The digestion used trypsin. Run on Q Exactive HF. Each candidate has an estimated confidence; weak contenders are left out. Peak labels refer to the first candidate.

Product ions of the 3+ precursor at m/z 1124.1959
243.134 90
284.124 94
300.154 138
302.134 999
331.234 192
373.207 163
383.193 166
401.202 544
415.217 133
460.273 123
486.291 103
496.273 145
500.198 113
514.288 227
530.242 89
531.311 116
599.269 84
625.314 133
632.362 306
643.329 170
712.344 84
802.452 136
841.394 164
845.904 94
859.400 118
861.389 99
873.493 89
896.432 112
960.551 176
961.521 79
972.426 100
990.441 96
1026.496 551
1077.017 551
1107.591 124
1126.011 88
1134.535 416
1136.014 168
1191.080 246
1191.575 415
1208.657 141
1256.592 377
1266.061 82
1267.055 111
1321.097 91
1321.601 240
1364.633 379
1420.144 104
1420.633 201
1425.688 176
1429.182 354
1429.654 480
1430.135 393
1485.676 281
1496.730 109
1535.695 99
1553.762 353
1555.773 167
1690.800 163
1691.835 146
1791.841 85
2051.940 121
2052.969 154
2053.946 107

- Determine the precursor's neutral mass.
  Neutral mass: 3369.566 Da; formula: (m/z − 1.00728) × 3.

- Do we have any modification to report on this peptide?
  Yes, it is modified: carbamidomethylation on C20.

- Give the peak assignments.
  m/z 331.23: y(3)
m/z 460.27: y(4)
m/z 531.31: y(5)
m/z 632.36: y(6)
m/z 802.45: y(8)
m/z 873.49: y(9)
m/z 960.55: y(10)
m/z 1107.59: y(11)
m/z 1208.66: y(12)
m/z 1425.69: y(14)
m/z 1496.73: y(15)
m/z 1553.76: y(16)
m/z 1690.80: y(17)
m/z 845.90: y(17)(2+)
m/z 1791.84: y(18)
m/z 896.43: y(18)(2+)
m/z 1026.50: y(20)(2+)
m/z 1077.02: y(21)(2+)
m/z 1134.54: y(22)(2+)
m/z 1191.08: y(23)(2+)
m/z 1256.59: y(24)(2+)
m/z 1321.10: y(25)(2+)
m/z 1364.63: y(26)(2+)
m/z 1429.18: y(27)(2+)
m/z 1485.68: y(28)(2+)
m/z 302.13: b(3)
m/z 401.20: b(4)
m/z 514.29: b(5)
m/z 643.33: b(6)
m/z 859.40: b(8)
m/z 990.44: b(9)
m/z 1420.63: b(27)(2+)
m/z 1126.01: y(22)-NH3(2+)
m/z 1420.14: y(27)-H2O(2+)
m/z 284.12: b(3)-H2O
m/z 383.19: b(4)-H2O
m/z 496.27: b(5)-H2O
m/z 625.31: b(6)-H2O
m/z 712.34: b(7)-H2O
m/z 841.39: b(8)-H2O
m/z 972.43: b(9)-H2O
m/z 373.21: a(4)
m/z 486.29: a(5)
m/z 243.13: internal-LE
m/z 300.15: internal-AEV
m/z 415.22: internal-TAEL
m/z 1191.58: y(23)(2+) iso1
m/z 1321.60: y(25)(2+) iso1

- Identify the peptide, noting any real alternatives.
  TAEVLESEMIDTPYTHGAGC[Carbamidomethyl]TFSAAVTAELAK (confidence 99%)

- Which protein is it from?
  pyridoxal kinase (BATR1942_16900, A0ABM5M2L7), residues 197 to 228.

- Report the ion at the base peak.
  The annotation at m/z 302.134 is b(3), which stands for the first 3 residues (TAE), charge 1+.